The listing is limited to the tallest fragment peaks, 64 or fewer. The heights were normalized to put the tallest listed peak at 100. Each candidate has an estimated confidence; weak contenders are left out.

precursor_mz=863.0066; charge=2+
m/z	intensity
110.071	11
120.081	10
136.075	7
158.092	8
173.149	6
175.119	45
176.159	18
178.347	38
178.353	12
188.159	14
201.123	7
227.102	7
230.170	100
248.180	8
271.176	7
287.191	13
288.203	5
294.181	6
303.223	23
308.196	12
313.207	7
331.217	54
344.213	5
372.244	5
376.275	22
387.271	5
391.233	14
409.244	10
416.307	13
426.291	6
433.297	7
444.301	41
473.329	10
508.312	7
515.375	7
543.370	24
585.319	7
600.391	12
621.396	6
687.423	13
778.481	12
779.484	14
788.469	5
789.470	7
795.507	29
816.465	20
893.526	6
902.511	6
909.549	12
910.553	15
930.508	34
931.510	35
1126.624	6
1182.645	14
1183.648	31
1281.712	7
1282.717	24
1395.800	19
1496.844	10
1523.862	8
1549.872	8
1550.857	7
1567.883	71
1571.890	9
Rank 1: [+229.1629]-TLVGSENPPLTVIR
ID confidence: secure
Modified residues: a TMT 6/10/11-plex tag on the N-terminus | Explained intensity: 55% | Cleavages seen: 10 of 13 | From protein: Ras GTPase-activating-like protein IQGAP2 (IQGAP2, Q13576) | Residues: 772-785 | Organism: Homo sapiens | Observed mass: 1723.999 Da | Residues the ladder does not order: P8-T11
Peak labels: tag ion (230.170), b1 (331.217), y1 (175.119), b2 (444.301), b7 iso1 (931.510), b7 (930.508), y7 (795.507), b3 (543.370), a1 (303.223), b6 (816.465), y11 (1182.645), a2 (416.307), b5 (687.423), y7-NH3 (778.481), internal-PPL (308.196), b4 (600.391), y8 (909.549), internal-PPLT (409.244), y1-NH3 (158.092), y2-NH3 (271.176), internal-PPLTV (508.312), y12 (1281.712), a3 (515.375), b2-H2O (426.291), a7 (902.511), internal-PPLTVI (621.396), a6 (788.469), y3 (387.271), y2 (288.203)

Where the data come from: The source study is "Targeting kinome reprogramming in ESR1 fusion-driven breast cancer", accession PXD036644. The study covers Homo sapiens and Mus musculus. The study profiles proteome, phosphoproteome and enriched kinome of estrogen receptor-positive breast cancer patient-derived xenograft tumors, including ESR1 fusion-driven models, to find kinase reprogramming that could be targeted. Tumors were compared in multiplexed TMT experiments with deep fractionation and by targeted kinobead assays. Recorded for this sample: material: patient-derived xenograft tumor; clinical group: ER-positive breast cancer; fraction: 05. The enzyme used for digestion was trypsin. MS2 spectra: HCD, acquired on LTQ Orbitrap.